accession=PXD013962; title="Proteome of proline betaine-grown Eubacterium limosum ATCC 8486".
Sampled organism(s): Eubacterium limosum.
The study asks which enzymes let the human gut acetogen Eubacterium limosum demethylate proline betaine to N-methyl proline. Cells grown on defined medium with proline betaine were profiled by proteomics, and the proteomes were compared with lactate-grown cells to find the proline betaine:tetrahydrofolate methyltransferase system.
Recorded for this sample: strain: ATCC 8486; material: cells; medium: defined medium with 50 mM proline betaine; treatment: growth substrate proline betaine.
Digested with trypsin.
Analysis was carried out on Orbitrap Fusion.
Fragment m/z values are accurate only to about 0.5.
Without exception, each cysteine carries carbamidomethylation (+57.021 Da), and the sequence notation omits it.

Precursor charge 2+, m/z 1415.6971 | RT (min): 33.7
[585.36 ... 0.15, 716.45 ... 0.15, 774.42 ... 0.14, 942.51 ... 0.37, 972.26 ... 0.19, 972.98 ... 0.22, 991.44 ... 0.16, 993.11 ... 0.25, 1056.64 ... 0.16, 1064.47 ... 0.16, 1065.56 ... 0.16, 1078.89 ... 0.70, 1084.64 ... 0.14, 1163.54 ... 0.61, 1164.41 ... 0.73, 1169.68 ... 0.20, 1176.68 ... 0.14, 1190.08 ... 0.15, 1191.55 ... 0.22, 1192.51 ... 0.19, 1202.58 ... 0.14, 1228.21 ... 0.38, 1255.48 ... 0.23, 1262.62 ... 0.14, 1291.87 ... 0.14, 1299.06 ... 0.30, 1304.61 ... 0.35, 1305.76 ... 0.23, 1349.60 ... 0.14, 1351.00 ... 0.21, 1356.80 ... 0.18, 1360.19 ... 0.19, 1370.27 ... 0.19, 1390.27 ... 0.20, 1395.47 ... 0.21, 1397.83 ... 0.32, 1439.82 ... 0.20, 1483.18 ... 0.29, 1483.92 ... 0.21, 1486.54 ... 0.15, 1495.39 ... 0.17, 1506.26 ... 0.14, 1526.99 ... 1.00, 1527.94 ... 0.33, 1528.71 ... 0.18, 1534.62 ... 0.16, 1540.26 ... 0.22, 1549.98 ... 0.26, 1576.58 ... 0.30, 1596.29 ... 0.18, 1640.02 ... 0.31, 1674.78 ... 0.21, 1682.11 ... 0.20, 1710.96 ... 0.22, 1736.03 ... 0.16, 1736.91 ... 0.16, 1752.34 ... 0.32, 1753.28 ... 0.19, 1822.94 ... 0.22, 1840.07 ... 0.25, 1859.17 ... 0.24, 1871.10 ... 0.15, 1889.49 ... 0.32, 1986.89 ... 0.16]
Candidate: VFESEEAAQEAINNDQINAGDVVVIR
Conf.: 0.90
Modified residues: none
Molecular formula: C120H192N34O45
Intensity explained: 35%
Cleavages seen: 8 of 25
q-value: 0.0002
Protein's organism: Eubacterium limosum
Observed mass: 2829.380 Da
Residues the ladder does not order: V1-E3, S4-Q9, D15-I17, N18-D21, V22-R26
Peak assignments: 585.36 y5, 942.51 y9, 1299.06 y12, 1526.99 y14, 1640.02 y15, 1710.96 y16, 1840.07 y17, 1228.21 y23(2+), 991.44 b9, 1191.55 b11, 1304.61 b12, 1822.94 y17-17, 774.42 b7-18, 1163.54 a11, 1192.51 b11 M+1, 1305.76 b12 M+1, 1527.94 y14 M+1